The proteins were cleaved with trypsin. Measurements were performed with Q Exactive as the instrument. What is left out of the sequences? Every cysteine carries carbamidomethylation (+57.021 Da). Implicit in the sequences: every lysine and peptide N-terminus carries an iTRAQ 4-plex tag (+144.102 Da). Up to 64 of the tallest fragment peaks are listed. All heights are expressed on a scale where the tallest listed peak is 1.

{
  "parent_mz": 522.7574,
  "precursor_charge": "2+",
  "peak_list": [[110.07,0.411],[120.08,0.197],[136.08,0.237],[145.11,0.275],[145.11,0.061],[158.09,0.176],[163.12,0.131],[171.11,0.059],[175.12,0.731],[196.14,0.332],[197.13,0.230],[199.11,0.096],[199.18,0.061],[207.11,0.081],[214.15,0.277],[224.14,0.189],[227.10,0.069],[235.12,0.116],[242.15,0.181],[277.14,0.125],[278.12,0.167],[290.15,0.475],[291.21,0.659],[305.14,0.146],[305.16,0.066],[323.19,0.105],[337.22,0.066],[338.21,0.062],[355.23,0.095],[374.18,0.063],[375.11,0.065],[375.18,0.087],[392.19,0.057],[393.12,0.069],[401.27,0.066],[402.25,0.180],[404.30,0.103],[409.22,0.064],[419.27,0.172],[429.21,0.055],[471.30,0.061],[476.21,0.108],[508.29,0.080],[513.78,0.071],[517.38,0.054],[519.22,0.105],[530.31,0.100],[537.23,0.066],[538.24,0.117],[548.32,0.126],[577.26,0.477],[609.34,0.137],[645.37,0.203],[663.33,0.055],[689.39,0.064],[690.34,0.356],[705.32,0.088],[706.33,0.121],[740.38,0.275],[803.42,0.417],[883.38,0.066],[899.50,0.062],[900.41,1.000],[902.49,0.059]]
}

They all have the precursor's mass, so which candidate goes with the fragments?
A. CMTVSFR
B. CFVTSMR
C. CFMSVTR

Answer: A

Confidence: 99%
Peak annotations: 175.12 -> y1, 409.22 -> y3, 508.29 -> y4, 609.34 -> y5, 740.38 -> y6, 305.14 -> b1, 537.23 -> b3, 158.09 -> y1-NH3, 305.16 -> y2-NH3, 392.19 -> y3-NH3, 519.22 -> b3-H2O, 705.32 -> b5-H2O, 277.14 -> a1, 120.08 -> imm F, 145.11 -> whole tag